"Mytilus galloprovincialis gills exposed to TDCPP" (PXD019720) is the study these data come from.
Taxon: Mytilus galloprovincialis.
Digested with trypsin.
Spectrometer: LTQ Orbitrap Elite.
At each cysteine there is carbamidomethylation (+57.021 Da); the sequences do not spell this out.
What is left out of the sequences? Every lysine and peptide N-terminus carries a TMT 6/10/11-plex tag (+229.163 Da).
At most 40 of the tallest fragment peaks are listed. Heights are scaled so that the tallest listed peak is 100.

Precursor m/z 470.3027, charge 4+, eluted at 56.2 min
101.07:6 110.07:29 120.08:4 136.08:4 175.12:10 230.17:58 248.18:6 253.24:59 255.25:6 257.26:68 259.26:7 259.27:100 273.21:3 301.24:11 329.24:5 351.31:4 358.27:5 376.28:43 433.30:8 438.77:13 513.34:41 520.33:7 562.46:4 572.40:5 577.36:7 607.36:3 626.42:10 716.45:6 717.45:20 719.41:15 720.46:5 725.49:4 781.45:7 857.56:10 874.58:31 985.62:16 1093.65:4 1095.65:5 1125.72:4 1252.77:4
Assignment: AKAQQPAVIHK
Chance of being right: 99%
Also possible: none found
Mods: only the fixed ones
Molecular formula: C77[13C]12H151N20[15N]3O20
Calculated mass: 1877.1819 Da
Share of listed intensity explained: 36%
Cleavages seen: 6 of 10
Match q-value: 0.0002
Protein: small monomeric GTPase (MGAL_10B004323, A0A8B6BL53)
Organism: Mytilus galloprovincialis
Ion assignments:
101.07: imm(Q)
110.07: imm(H)
230.17: cleaved tag
273.21: a(1)
358.27: y(1)-H2O
376.28: y(1)
513.34: y(2)
577.36: b(7)++
626.42: y(3)
725.49: y(4)
857.56: b(4)
985.62: b(5)
1252.77: b(8)